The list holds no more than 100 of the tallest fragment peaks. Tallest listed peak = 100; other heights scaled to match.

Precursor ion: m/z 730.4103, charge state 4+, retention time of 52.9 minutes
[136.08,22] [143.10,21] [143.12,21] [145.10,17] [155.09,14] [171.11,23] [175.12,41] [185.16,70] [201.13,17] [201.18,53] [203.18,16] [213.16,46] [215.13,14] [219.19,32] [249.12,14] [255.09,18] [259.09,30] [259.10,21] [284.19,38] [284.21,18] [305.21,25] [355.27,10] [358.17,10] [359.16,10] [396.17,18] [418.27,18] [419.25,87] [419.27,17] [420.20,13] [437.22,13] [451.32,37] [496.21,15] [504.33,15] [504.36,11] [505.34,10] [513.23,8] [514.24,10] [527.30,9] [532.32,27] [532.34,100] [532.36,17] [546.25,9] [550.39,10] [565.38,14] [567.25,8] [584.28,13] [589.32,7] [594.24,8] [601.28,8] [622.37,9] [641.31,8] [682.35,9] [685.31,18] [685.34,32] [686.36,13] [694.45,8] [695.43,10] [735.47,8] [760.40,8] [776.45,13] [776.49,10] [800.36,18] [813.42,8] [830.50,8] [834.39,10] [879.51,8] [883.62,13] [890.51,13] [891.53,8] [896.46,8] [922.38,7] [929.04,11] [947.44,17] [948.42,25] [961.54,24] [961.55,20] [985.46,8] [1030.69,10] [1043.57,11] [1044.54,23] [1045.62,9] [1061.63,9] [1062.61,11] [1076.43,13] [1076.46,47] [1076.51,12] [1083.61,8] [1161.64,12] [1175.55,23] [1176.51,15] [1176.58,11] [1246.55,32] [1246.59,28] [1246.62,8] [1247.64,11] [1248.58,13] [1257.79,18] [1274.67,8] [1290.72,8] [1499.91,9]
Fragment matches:
y1: 451.32
y2: 883.62
y3: 1030.69
y4²⁺: 565.38
y9²⁺: 879.51
y10²⁺: 929.04
b2: 532.34
b4: 776.45
b5: 890.51
b6: 961.54
b7: 1062.61
b8: 1161.64
b9: 1290.72
Best candidate: [+304.2054]-NLPFNATVEQLEEVFK[+304.2054]K[+304.2054]
Probability correct: 99%
Modified residues: an iTRAQ 8-plex tag on the N-terminus, an iTRAQ 8-plex tag on K16 and an iTRAQ 8-plex tag on K17 | Explained intensity: 15% | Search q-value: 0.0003 | Protein match: Ras GTPase-activating protein-binding protein (Ahy_B01g056636, A0A445AZ83) | Location: 308-324 | Precursor neutral mass: 2917.612 Da

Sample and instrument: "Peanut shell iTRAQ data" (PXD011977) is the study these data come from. Sample organism: Arachis hypogaea. Sample conditions: run type: fraction series; material: shell; extract: high-pH reversed-phase peptide fraction; itraq channels: mixed treatment conditions. Peptides were generated by digestion with trypsin. MS used: TripleTOF 5600.